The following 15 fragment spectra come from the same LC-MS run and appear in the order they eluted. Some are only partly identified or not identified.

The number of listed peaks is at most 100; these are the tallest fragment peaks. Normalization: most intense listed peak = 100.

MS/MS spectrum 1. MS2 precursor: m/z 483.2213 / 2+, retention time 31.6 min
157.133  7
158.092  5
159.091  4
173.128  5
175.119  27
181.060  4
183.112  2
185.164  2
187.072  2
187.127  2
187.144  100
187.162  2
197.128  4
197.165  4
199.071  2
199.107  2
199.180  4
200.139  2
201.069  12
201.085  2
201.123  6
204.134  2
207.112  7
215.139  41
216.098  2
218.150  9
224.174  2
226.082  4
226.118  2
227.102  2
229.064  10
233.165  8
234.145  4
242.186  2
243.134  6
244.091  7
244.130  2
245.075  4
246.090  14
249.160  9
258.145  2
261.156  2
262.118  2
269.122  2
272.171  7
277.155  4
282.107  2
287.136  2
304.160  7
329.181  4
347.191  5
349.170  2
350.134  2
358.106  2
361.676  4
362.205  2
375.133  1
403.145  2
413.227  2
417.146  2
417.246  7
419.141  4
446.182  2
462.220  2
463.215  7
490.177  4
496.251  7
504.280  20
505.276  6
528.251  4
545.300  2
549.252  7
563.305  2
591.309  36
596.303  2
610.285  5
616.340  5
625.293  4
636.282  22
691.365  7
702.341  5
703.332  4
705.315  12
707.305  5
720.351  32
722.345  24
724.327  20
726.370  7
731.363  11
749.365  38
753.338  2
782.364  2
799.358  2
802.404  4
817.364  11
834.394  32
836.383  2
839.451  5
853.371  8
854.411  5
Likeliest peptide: unknown

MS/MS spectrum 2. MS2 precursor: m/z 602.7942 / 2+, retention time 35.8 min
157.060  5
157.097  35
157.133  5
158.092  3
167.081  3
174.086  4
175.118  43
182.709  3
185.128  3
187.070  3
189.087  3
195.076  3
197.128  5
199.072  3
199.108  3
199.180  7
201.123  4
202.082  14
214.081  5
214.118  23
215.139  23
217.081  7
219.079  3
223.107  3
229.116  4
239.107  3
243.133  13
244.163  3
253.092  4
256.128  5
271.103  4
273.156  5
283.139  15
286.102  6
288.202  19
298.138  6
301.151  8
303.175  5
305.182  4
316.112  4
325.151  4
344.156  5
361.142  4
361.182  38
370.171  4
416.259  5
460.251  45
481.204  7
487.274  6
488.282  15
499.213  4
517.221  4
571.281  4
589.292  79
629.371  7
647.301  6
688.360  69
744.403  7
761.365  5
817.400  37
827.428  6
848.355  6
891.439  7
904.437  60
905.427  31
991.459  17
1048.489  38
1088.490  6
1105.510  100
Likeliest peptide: VGGSSEVEVGER (99%)
Theoretical neutral mass: 1203.5731 Da; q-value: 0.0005
Peak assignments: b2 at 157.097; y1-NH3 at 158.092; y1 at 175.118; int(GE) at 187.070; int(SE-CO) at 189.087; int(SE-H2O) at 199.072; int(EV-CO) at 201.123; int(GGS) at 202.082; b3 at 214.118; int(SE) at 217.081; int(EV) at 229.116; a4 at 273.156; b4-H2O at 283.139; b4 at 301.151; y3-NH3 at 344.156; y3 at 361.182; b5-H2O at 370.171; y4 at 460.251; b6-H2O at 499.213; b6 at 517.221; y5-H2O at 571.281; y5 at 589.292; y6 at 688.360; y7 at 817.400; y8 at 904.437; y9 at 991.459; y10 at 1048.489; y11-NH3 at 1088.490; y11 at 1105.510

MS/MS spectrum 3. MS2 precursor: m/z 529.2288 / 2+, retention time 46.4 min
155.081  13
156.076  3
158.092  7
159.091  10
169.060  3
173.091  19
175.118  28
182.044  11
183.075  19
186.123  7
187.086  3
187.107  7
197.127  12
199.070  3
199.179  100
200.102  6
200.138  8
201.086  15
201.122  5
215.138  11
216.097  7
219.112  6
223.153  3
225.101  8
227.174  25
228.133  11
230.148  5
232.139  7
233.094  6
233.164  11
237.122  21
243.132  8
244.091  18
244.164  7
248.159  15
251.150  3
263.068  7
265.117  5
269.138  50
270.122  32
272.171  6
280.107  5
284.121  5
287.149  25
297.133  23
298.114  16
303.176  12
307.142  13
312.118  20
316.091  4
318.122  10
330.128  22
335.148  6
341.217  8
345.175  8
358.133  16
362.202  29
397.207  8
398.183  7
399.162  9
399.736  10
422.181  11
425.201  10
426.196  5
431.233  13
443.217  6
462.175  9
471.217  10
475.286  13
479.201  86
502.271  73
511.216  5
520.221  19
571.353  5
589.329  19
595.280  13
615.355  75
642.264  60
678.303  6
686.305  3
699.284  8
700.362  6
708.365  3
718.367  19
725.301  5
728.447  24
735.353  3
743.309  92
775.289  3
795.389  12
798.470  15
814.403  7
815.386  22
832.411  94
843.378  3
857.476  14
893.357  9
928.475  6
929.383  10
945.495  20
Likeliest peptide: QWTYGSC[Carbamidomethyl]R (99%)
Theoretical neutral mass: 1056.4447 Da; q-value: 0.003
Peak assignments: y1-NH3 at 158.092; W immonium at 159.091; y1 at 175.118; a2 at 287.149; b2-H2O at 297.133; b2-NH3 at 298.114; y2-NH3 at 318.122; y2 at 335.148; b3-H2O at 398.183; b3-NH3 at 399.162; y3 at 422.181; y4-NH3 at 462.175; y4 at 479.201; prec-H2O^2 at 520.221; y5 at 642.264; y6-H2O at 725.301; y6 at 743.309; y7 at 929.383

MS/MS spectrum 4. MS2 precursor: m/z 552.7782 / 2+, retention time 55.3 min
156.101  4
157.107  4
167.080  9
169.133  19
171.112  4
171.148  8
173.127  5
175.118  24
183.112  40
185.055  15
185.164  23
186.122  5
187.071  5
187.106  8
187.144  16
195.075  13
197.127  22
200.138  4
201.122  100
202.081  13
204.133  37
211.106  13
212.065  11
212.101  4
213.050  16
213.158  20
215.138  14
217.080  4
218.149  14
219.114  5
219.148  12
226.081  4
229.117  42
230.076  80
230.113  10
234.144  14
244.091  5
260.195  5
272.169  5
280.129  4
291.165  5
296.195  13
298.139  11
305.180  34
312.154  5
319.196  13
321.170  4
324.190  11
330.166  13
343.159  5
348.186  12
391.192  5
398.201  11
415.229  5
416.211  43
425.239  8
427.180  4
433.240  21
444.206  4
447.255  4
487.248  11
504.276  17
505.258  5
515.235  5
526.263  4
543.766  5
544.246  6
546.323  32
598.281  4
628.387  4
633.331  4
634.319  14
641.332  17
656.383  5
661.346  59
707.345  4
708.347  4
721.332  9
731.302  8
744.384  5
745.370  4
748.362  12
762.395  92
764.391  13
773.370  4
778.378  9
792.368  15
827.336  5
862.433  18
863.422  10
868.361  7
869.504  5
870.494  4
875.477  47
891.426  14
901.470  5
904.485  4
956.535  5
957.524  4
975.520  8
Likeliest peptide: none found
Seems to contain ions of: RPFAAIVGGSK [z=2] - y2 at 234.144; y3 at 291.165; y4 at 348.186; y5 at 447.255; b9 at 869.504; b10 at 956.535

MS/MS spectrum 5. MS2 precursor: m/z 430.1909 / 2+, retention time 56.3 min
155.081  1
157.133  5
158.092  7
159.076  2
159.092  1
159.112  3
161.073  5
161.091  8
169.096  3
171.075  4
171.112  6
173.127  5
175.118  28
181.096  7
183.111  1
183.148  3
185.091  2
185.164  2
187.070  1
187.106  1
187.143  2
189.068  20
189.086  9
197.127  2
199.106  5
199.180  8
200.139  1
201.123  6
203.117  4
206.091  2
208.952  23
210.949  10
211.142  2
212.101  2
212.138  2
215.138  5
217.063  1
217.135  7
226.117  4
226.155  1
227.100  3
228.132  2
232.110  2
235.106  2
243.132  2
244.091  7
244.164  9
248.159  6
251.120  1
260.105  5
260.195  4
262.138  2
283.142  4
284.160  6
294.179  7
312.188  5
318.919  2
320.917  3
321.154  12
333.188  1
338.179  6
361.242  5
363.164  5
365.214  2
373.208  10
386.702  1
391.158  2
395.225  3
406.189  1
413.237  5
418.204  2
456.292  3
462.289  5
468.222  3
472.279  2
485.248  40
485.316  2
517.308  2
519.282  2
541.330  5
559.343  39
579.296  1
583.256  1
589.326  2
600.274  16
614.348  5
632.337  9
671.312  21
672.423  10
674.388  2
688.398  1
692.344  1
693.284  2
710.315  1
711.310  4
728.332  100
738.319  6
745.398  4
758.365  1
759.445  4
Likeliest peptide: MGADFYR (95%)
Theoretical neutral mass: 858.3694 Da; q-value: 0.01
Peak assignments: y1-NH3 at 158.092; int(AD-CO) at 159.076; a2 at 161.073; y1 at 175.118; int(AD) at 187.070; b2 at 189.068; a3 at 232.110; int(GAD) at 244.091; b3 at 260.105; y2-NH3 at 321.154; y2 at 338.179; int(GADF) at 391.158; y3-NH3 at 468.222; y3 at 485.248; y4 at 600.274; y5 at 671.312; y6-H2O at 710.315; y6-NH3 at 711.310; y6 at 728.332

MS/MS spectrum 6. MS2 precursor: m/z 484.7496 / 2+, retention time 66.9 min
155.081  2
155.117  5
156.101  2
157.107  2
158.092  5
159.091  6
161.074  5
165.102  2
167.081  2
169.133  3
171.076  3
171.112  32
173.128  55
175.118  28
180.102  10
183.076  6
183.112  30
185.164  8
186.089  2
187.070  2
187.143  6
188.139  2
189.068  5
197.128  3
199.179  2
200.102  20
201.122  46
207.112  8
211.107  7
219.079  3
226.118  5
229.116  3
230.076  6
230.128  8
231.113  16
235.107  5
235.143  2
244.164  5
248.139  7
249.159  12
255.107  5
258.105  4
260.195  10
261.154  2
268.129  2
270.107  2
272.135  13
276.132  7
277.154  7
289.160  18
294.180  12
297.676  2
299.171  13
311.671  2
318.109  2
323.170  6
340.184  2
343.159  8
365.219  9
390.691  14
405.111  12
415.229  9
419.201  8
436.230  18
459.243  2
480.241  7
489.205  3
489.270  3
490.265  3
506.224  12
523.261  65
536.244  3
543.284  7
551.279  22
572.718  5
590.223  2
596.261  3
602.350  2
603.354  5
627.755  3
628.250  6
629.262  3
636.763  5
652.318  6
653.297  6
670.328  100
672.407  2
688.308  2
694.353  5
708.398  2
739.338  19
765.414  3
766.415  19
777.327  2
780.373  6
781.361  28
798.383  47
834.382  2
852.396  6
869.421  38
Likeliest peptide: VAQFSFNR (99%)
Theoretical neutral mass: 967.4876 Da; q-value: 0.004
Peak assignments: y1-H2O at 157.107; y1-NH3 at 158.092; b2 at 171.112; y1 at 175.118; int(AQ) at 200.102; int(FS-CO) at 207.112; int(FS) at 235.107; int(QF-CO) at 248.139; y2-NH3 at 272.135; int(QF) at 276.132; y2 at 289.160; b3 at 299.171; y6-H2O^2 at 390.691; y3-NH3 at 419.201; y3 at 436.230; y4 at 523.261; y5-H2O at 652.318; y5-NH3 at 653.297; y5 at 670.328; y6-H2O at 780.373; y6-NH3 at 781.361; y6 at 798.383; y7-NH3 at 852.396; y7 at 869.421

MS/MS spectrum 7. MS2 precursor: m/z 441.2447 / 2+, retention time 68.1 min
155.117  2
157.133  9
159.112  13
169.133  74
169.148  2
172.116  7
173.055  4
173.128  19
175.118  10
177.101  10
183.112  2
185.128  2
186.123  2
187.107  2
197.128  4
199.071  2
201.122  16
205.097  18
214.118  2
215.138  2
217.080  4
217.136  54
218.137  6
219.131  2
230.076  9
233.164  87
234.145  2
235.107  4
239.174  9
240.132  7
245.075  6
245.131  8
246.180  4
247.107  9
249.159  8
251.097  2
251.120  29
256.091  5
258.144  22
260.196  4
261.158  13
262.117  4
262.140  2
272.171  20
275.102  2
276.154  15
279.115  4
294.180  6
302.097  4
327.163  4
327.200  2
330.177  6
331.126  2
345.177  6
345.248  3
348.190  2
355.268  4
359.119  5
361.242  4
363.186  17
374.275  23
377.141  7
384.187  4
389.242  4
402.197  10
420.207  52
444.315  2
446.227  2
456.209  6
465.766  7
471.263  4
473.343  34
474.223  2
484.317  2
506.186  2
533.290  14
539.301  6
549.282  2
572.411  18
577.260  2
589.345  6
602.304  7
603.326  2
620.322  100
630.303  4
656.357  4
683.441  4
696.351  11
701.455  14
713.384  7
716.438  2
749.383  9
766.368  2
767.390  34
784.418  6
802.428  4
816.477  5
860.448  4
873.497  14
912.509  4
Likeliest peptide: no confident match

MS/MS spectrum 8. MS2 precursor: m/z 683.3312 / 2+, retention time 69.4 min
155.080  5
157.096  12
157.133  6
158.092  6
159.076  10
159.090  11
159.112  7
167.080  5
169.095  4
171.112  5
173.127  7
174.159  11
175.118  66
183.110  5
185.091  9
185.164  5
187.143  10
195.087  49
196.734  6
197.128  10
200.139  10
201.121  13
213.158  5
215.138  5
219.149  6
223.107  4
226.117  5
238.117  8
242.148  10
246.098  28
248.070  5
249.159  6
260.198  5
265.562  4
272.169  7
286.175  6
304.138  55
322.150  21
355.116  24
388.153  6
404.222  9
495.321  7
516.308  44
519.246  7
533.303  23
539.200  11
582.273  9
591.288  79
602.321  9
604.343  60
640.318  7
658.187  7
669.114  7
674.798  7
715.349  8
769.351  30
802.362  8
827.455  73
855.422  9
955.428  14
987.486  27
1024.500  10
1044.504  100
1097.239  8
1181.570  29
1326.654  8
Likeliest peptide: no peptide assigned

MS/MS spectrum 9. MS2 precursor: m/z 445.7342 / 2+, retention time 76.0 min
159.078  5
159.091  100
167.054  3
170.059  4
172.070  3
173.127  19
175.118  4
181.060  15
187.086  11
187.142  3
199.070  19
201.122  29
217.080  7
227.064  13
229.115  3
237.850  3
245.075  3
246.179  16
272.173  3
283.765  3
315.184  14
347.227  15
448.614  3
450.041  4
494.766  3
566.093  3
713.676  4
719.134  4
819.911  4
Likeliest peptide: unidentified

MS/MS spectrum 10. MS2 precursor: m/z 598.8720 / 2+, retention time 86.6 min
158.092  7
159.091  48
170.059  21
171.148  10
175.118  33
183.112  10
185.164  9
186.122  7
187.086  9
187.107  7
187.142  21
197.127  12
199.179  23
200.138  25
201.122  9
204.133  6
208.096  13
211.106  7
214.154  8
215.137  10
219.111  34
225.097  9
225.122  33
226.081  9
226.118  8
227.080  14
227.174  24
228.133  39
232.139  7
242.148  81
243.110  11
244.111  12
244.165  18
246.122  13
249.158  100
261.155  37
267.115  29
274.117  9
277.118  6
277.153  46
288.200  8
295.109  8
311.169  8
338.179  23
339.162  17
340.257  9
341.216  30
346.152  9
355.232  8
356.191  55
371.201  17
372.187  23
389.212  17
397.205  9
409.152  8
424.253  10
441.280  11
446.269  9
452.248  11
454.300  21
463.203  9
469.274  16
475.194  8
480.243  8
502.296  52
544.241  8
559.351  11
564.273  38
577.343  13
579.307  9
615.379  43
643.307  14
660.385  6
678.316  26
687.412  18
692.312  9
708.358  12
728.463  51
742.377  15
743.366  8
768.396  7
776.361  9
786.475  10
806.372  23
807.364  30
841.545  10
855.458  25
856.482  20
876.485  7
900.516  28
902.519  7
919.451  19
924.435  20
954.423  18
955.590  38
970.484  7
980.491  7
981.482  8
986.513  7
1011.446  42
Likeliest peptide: LQNIIILQNK (98%)
Theoretical neutral mass: 1195.7289 Da; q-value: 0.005
Peak assignments: a2 at 214.154; b2-NH3 at 225.122; b2 at 242.148; y2 at 261.155; b3-H2O at 338.179; b3-NH3 at 339.162; int(III) at 340.257; int(NII) at 341.216; int(ILQ) at 355.232; b3 at 356.191; y3-H2O at 371.201; y3-NH3 at 372.187; y3 at 389.212; a4 at 441.280; b4-NH3 at 452.248; int(NIII) at 454.300; b4 at 469.274; y4 at 502.296; y5 at 615.379; y6 at 728.463; y7 at 841.545; y8 at 955.590

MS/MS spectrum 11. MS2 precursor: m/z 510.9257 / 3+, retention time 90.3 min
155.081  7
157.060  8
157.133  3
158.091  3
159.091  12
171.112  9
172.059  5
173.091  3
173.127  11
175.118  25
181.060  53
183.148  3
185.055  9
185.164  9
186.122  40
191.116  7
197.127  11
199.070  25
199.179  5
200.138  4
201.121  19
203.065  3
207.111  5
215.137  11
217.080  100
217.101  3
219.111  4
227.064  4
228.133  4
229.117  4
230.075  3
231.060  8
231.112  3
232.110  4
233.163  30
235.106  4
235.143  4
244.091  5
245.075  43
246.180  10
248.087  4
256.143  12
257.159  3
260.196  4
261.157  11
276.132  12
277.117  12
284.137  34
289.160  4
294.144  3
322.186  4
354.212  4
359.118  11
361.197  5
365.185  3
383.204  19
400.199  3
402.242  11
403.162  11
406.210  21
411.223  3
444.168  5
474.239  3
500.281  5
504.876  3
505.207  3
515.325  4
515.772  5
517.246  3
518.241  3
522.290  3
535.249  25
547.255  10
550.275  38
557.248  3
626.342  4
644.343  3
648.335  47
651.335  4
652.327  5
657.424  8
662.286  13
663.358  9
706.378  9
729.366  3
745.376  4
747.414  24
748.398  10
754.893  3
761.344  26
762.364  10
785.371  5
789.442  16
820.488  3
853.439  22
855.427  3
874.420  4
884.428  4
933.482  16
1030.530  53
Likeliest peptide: no peptide assigned

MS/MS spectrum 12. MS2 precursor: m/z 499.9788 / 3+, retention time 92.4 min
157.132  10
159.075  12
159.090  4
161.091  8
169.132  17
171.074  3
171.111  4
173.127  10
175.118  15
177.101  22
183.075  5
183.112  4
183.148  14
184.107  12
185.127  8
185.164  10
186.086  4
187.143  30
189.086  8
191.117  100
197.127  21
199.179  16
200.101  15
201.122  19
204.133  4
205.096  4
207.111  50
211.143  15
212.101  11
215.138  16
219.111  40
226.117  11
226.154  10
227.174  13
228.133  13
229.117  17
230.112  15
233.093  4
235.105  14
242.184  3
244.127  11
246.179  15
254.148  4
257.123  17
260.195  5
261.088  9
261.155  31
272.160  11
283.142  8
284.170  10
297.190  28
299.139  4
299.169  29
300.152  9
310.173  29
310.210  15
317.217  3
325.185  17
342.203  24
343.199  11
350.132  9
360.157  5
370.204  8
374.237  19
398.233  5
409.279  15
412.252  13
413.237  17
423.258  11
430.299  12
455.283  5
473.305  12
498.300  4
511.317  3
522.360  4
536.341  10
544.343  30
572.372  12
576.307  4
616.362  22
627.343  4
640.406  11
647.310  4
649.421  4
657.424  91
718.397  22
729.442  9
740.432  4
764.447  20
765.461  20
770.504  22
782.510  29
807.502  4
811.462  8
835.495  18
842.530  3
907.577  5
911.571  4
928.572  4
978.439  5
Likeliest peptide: AFAQGLKPIVVINK (45%) / AFAQGLKPIVVLNK (45%)
Peak assignments (best match): a2 at 191.117; b2 at 219.111; y2-NH3 at 244.127; y2 at 261.155; y3 at 374.237; y4 at 473.305; y5 at 572.372; y12^2 at 640.406; y7 at 782.510

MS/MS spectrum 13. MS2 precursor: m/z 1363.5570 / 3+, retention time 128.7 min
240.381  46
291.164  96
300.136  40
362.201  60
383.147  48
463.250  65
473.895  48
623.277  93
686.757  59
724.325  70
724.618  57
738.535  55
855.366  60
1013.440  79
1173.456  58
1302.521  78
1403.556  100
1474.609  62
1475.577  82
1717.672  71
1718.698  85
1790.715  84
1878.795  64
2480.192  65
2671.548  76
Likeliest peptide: VFGC[Carbamidomethyl]DGTC[Carbamidomethyl]NSGKTFDAC[Carbamidomethyl]QVC[Carbamidomethyl]DGDGSTC[Carbamidomethyl]LGC[Carbamidomethyl]DGKPNSGK (60%) / something unlisted (40%)
Peak assignments: y3 at 291.164; y17^2 at 855.366; y26^2 at 1403.556; b16 at 1717.672; y32-NH3^2 at 1718.698

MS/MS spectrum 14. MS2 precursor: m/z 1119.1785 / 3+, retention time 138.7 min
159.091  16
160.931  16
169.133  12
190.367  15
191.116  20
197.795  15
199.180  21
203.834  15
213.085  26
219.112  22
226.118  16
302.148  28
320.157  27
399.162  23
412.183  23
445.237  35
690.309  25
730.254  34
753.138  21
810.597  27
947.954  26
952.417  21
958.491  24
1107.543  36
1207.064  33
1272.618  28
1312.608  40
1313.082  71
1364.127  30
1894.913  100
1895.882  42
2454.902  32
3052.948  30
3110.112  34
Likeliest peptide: none found

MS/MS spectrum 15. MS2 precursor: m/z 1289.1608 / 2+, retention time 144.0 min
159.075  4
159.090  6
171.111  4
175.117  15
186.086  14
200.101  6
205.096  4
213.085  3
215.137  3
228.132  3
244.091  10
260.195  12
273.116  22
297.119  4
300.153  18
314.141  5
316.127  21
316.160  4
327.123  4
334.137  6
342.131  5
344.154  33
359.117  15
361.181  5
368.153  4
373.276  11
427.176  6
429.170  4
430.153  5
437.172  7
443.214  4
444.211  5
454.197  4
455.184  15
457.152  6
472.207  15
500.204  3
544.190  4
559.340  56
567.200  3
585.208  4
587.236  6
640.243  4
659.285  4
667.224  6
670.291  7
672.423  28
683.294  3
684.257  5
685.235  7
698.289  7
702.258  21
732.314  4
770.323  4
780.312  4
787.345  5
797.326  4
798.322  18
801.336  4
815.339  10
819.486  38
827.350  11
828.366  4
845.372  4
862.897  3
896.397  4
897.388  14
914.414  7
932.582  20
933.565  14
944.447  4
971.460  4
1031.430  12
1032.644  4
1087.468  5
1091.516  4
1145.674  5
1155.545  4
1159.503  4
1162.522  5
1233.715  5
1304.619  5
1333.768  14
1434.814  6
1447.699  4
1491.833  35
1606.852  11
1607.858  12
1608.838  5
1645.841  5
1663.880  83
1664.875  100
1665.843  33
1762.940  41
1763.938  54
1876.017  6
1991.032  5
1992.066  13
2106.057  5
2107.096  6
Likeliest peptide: no reliable match

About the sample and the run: Proteolysis: trypsin. Which instrument and fragmentation? Q Exactive and HCD.